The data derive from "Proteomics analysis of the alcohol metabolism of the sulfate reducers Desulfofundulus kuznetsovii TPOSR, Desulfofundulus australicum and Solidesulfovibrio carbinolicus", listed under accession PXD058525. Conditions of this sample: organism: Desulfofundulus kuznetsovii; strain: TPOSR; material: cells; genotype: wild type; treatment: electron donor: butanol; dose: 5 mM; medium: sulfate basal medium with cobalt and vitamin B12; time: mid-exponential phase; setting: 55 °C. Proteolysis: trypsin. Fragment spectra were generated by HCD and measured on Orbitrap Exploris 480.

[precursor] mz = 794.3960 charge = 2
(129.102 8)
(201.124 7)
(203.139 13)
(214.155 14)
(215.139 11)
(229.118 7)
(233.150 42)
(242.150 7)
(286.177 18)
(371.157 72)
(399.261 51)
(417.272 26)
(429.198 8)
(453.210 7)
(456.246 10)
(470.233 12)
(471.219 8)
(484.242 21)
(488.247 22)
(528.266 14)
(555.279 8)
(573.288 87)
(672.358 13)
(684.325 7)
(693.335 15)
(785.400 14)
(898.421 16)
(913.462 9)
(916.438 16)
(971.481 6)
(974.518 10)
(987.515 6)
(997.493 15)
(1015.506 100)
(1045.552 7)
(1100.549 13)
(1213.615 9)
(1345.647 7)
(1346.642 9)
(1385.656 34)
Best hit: GKNSTPTTEVPTGDIA
Assignment confidence: strong, 90%
Modifications: none; Mass error: -0.8 ppm; Bonds covered: 5 of 15; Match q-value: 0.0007; Protein: Elongation factor G (SAMN02745219_00901, A0A1M6DGA6); Order not shown by the fragments: G1-T5, P6-E9, P11-T12, G13-D14, I15-A16
Identified fragments:
(129.102 8) <unassigned>
(201.124 7) <EV-CO internal>
(203.139 13) <y2>
(214.155 14) <unassigned>
(215.139 11) <unassigned>
(229.118 7) <EV internal>
(233.150 42) <unassigned>
(242.150 7) <unassigned>
(286.177 18) <unassigned>
(371.157 72) <PTGD internal>
(399.261 51) <unassigned>
(417.272 26) <unassigned>
(429.198 8) <PTTE internal>
(453.210 7) <unassigned>
(456.246 10) <unassigned>
(470.233 12) <b5-H2O>
(471.219 8) <b5-NH3>
(484.242 21) <PTGDI internal>
(488.247 22) <b5>
(528.266 14) <PTTEV internal>
(555.279 8) <y6-H2O>
(573.288 87) <y6>
(672.358 13) <y7>
(684.325 7) <b14-H2O++>
(693.335 15) <b14++>
(785.400 14) <parent-H2O++>
(898.421 16) <b9-H2O>
(913.462 9) <unassigned>
(916.438 16) <b9>
(971.481 6) <unassigned>
(974.518 10) <unassigned>
(987.515 6) <a10>
(997.493 15) <b10-H2O>
(1015.506 100) <b10>
(1045.552 7) <unassigned>
(1100.549 13) <y11>
(1213.615 9) <b12>
(1345.647 7) <unassigned>
(1346.642 9) <unassigned>
(1385.656 34) <b14>